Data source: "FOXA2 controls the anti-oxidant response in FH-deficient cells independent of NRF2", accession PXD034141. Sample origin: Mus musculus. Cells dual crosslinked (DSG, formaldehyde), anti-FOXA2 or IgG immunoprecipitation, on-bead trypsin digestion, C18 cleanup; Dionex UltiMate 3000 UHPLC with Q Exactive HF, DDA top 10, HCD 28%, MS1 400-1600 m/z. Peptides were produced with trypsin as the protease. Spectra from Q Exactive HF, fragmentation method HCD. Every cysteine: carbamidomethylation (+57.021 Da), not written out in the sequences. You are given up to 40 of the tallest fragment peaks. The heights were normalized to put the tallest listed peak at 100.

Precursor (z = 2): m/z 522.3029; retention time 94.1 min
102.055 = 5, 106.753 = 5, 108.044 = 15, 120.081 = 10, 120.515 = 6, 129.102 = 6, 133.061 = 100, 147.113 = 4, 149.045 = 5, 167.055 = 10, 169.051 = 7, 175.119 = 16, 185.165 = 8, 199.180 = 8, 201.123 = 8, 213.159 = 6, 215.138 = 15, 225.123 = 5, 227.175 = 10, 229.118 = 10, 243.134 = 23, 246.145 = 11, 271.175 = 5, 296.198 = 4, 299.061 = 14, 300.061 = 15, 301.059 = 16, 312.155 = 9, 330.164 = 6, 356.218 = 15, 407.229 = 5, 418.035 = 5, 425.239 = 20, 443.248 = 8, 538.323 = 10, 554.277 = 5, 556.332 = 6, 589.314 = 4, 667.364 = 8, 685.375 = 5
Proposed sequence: ELSILELLN
Match probability: 0.99
Chemical formula: C47H82N10O16; Calculated mass: 1042.5910 Da; Share of listed intensity explained: 62%; Bonds covered: 7 of 8; Protein: Myb-binding protein 1A (Mybbp1a, Q7TPV4); Species: Mus musculus; Observed mass: 1042.591 Da; Cleavage: one end was not made by the enzyme
Annotation: 133.061 is y_1 | 246.145 is y_2 | 243.134 is b_2 | 330.164 is b_3 | 443.248 is b_4 | 556.332 is b_5 | 685.375 is b_6 | 229.118 is y_2-NH3 | 225.123 is b_2-H2O | 312.155 is b_3-H2O | 425.239 is b_4-H2O | 538.323 is b_5-H2O | 667.364 is b_6-H2O | 102.055 is a_1 | 215.138 is a_2 | 199.180 is internal-IL-CO | 201.123 is internal-LS | 227.175 is internal-IL | 356.218 is internal-ILE